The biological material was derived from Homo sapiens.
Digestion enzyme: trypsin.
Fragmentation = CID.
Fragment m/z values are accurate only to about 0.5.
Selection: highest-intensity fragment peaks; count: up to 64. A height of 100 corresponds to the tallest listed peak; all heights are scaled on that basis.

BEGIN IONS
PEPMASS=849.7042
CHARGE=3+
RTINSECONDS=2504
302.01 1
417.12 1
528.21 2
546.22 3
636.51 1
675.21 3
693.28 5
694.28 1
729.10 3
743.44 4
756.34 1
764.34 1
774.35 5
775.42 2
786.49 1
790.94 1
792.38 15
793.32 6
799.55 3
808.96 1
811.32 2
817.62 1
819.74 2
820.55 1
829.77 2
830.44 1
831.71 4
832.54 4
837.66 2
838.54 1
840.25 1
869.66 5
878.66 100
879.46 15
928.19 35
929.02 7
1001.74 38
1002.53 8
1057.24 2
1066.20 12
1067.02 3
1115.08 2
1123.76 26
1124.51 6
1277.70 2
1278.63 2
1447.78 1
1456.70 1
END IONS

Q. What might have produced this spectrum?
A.
1. DGEDEFVPSDGLDKDEYTFSPGK (0.99)

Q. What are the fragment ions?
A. 799.55 y7 | 1456.70 y13 | 729.10 y13 2+ | 878.66 y16 2+ +PSD | 928.19 y17 2+ +V | 1001.74 y18 2+ +F | 1066.20 y19 2+ +E | 1123.76 y20 2+ +D | 417.12 b4 | 546.22 b5 +E | 693.28 b6 +F | 792.38 b7 +V | 869.66 y16-H2O 2+ | 675.21 b6-H2O | 774.35 b7-H2O | 694.28 b6 isotope | 775.42 b7-H2O isotope | 793.32 b7 isotope

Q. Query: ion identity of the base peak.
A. The identity of the m/z 878.66 peak is y16 2+: the last 16 residues (PSDGLDKDEYTFSPGK), charge 2+.

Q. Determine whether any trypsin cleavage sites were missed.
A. 1: after K14.